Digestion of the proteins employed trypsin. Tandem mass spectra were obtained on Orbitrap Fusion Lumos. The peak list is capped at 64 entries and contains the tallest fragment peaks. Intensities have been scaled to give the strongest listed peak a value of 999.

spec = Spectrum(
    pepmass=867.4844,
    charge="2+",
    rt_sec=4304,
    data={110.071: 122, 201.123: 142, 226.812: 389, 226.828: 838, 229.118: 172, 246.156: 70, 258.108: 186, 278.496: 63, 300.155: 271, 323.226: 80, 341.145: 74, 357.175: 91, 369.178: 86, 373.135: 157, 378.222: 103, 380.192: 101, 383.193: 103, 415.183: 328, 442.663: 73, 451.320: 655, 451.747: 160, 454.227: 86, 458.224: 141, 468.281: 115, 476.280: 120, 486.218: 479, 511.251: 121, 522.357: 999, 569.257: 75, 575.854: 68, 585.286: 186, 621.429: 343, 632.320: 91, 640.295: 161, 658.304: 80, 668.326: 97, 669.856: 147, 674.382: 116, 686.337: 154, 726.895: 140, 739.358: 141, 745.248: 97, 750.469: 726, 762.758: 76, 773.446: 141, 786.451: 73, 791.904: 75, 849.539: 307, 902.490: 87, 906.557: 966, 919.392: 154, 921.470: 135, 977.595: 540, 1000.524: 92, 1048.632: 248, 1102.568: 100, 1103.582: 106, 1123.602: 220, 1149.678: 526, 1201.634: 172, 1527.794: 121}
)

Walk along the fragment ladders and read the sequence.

Given a precursor m/z of 867.4844 and a charge of 2+, the neutral mass equals 1732.954 Da.

With water plus a proton (19.018) as the starting point, the y ladder from the C-terminus reads:
y1 451.320: +432.302 = K(+304.21)
y2 522.357: +71.037 = A
y3 621.429: +99.072 = V
y4 750.469: +129.040 = E
y5 849.539: +99.070 = V
y6 906.557: +57.018 = G
y7 977.595: +71.038 = A
y8 1048.632: +71.037 = A
y9 1149.678: +101.046 = T
End of the y ladder to MH+: 584.28 = residues left unassigned

Here is the b series, read from the N-terminus and starting from a proton (1.007):
b2 229.118: +228.111 = a gap that could be D + L/I, or E + V, or M + P
b3 300.155: +71.037 = A
b4 415.183: +115.028 = D
b5 486.218: +71.035 = A
b6 585.286: +99.068 = V
b7 686.337: +101.051 = T

Combined: [228.111 Da]ADAVTAAGVEVAK[TMTpro]. These steps give only the mass of each gap.

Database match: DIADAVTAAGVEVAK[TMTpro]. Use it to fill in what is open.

The gap of 228.111 is DI, calculated 228.111.
Whole peptide: calculated 1732.953 Da, measured 1732.954.

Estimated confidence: almost certain, 99%
Peaks accounted for: 201.123: a2, 229.118: b2, 258.108: int. ADA, 300.155: b3, 357.175: int. ADAV, 415.183: b4, 451.320: y1, 458.224: a5, 486.218: b5, 522.357: y2, 585.286: b6, 621.429: y3, 668.326: b7-18, 686.337: b7, 739.358: b8-18, 750.469: y4, 849.539: y5, 906.557: y6, 977.595: y7, 1048.632: y8, 1149.678: y9